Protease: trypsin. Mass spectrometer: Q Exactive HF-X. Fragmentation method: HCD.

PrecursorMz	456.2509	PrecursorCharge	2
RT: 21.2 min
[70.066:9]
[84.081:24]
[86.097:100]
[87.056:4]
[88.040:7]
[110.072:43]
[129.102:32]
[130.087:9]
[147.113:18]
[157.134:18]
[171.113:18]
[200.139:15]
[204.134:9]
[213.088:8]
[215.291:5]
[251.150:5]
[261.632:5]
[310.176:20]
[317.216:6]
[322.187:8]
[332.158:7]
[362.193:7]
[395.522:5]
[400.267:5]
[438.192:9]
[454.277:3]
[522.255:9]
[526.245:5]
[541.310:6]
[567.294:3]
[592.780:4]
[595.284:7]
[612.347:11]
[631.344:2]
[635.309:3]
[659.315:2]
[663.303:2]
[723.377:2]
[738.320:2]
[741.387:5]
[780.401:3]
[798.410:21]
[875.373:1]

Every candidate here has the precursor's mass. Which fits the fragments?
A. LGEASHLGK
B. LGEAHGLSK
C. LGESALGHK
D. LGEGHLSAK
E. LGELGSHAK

Answer: A
Matched b and y ions: 10 for A, 6 for B, 6 for C, 5 for D and 5 for E.

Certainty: 0.99
Peak identities:
86.10,immonium L/I
110.07,immonium H
129.10,y1-H2O
84.08,immonium K-NH3
798.41,y8
171.11,b2
147.11,y1
612.35,y6
130.09,y1-NH3
204.13,y2
362.19,y7-H2O²⁺
595.28,b6
541.31,y5
317.22,y3
741.39,y7
251.15,int(HL)
454.28,y4
780.40,y8-H2O
723.38,y7-H2O